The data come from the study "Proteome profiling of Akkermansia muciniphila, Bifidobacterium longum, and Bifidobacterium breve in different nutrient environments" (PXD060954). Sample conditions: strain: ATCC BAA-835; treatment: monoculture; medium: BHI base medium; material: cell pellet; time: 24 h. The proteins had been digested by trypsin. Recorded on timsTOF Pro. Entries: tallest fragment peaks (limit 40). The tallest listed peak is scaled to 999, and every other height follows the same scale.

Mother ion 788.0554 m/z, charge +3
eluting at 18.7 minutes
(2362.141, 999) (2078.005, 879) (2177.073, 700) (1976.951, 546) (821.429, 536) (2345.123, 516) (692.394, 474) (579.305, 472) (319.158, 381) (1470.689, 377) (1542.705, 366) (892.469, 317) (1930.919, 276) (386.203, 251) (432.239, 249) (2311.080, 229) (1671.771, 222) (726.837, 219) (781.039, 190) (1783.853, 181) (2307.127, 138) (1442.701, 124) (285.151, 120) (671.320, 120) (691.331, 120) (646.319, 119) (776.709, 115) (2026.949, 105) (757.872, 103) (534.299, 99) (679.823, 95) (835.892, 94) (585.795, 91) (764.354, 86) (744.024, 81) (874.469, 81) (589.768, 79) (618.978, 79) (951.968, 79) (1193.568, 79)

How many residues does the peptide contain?
Its length is 22 residues.

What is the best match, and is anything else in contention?
GQVTPVHVYTSGDEAELFLN[+0.9840]GK [highly likely]

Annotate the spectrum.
{"b3": 285.15, "y3": 319.16, "b4": 386.20, "y4": 432.24, "y5": 579.31, "b13²⁺": 671.32, "y13²⁺": 691.33, "y6": 692.39, "b14-H2O²⁺": 726.84, "y14-NH3²⁺": 764.35, "y7": 821.43, "b16²⁺": 835.89, "y8-H2O": 874.47, "y8": 892.47, "y11": 1193.57, "b14": 1470.69, "b17": 1783.85, "b18": 1930.92, "y18": 1976.95, "b19-NH3": 2026.95, "y19": 2078.01, "y20": 2177.07, "precursor": 2362.14}

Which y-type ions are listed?
y3, y4, y5, y6, y7, y8, y11, y13, y18, y19 and y20.

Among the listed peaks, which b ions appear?
b3, b4, b13, b14, b16, b17 and b18.

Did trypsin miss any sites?
Zero missed sites.